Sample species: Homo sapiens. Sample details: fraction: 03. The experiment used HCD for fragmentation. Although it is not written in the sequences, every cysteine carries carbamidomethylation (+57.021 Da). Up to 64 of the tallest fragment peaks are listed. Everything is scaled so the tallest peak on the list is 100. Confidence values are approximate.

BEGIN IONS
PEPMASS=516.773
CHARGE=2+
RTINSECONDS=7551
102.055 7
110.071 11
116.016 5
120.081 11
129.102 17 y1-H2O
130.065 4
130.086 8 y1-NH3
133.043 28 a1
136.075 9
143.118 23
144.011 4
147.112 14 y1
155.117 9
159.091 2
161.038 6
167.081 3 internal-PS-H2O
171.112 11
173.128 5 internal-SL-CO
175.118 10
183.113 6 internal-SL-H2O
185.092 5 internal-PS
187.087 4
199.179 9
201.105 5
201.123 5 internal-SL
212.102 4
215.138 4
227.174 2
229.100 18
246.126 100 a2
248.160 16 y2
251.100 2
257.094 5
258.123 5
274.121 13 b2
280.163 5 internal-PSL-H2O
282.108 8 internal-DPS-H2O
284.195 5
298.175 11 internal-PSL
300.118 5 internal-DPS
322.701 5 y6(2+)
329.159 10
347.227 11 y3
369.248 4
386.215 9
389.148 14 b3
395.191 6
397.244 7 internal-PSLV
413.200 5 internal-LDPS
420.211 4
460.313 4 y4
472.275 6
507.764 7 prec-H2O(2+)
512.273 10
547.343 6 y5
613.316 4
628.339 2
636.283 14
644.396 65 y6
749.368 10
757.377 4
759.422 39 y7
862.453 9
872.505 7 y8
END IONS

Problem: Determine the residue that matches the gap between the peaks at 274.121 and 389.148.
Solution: Gap: 115.027 | Match: aspartate (D) | Residue mass: 115.027

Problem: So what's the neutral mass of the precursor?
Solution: The value is 1031.531 Da, the product of (m/z − 1.00728) and 2.

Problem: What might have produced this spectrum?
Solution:
#1 CLDPSLVTK - 0.99

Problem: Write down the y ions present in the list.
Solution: y1, y2, y3, y4, y5, y6, y7 and y8.

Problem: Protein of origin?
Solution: Signal recognition particle subunit SRP68 (SRP68, Q9UHB9), residues 562 to 570.

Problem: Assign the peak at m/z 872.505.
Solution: The peak at m/z 872.505 is the ion y8, which here means the last 8 residues (LDPSLVTK), charge 1+.